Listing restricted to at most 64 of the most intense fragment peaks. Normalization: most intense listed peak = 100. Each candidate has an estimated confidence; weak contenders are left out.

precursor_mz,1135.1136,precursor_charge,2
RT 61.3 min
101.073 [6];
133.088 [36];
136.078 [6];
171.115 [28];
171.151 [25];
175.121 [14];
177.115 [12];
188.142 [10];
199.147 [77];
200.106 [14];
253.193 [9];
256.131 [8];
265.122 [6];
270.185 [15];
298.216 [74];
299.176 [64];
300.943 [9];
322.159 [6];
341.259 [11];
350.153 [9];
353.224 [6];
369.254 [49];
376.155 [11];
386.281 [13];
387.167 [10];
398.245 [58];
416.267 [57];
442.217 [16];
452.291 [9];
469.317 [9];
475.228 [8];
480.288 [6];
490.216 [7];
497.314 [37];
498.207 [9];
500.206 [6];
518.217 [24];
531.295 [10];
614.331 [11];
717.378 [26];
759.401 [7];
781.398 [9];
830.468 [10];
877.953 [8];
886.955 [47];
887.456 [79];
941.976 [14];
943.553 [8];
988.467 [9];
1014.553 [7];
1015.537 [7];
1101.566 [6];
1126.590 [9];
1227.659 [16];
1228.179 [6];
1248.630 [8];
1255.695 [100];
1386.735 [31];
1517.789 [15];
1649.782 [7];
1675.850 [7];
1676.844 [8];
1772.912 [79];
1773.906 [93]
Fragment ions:
ion	m/z
y1 +R	175.121
y4 +GAL	416.267
y5 +D	531.295
y6 +W	717.378
y7 +I	830.468
y8 +L	943.553
y12	1255.695
y13 +M	1386.735
y14 +M	1517.789
y16 +GT	1675.850
y17 +P	1772.912
y17++	886.955
b2 +VV	199.147
b3 +V	298.216
b4 +A	369.254
b5 +Q	497.314
y17-H2O++	877.953
y18-H2O++	941.976
b5-NH3	480.288
a2	171.151
a4	341.259
a5	469.317
parent-NH3++	1126.590
internal VA	171.115
internal AQ	200.106
internal PGT	256.131
internal VVA	270.185
internal VAQ	299.176
internal VVAQ	398.245
internal PGTMM	518.217
immonium Q	101.073
y17++ 13C	887.456
y16 13C	1676.844
y17 13C	1773.906
Interpretation: VVVAQPGTMMPSGALIWDGALR (tentative, 50%); or VVVAQPGTMMPSGALIWDGAIR (tentative, 50%)
These differ only by I and L, which have the same mass.

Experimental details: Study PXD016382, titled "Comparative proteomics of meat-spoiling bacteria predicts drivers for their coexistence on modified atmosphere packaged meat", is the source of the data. Sample details: material: bacterial cells; medium: meat simulation medium; time: exponential growth phase. Peptides were produced with trypsin as the protease. Instrument: Q Exactive HF-X (fragmentation by HCD).